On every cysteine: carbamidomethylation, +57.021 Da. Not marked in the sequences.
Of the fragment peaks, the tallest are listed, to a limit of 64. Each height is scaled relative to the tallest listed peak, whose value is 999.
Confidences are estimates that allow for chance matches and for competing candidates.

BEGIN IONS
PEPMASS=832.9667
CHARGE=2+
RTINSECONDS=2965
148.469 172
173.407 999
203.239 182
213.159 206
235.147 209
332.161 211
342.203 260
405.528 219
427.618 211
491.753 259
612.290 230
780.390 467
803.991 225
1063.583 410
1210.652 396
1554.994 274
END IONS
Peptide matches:
  VLELFALVGDSFVGAK, 90%
Modified residues: none; Calculated monoisotopic mass: 1663.9185 Da; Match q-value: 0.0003; Protein: PhoU domain-containing protein (FEAC_14930, A0A0D8FUD1); Protein positions: 16-31; Organism: Ferrimicrobium acidiphilum; Neutral mass: 1663.919 Da; Order not shown by the fragments: V1-L2, A6-V8, G9-K16
Assigned peaks: 213.159 (b(2)), 342.203 (b(3)), 780.390 (y(8)), 1063.583 (y(11)), 1210.652 (y(12))

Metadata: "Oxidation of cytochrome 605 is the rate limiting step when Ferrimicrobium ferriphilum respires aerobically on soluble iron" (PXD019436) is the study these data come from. Sample origin: Ferrimicrobium acidiphilum DSM 19497. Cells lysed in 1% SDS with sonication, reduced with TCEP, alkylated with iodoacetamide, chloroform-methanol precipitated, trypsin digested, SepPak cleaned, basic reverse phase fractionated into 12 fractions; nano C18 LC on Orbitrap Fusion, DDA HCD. Experimental condition: strain: DSM 19497; material: cells. Protease used: trypsin. Recorded with HCD fragmentation (instrument: Orbitrap Fusion).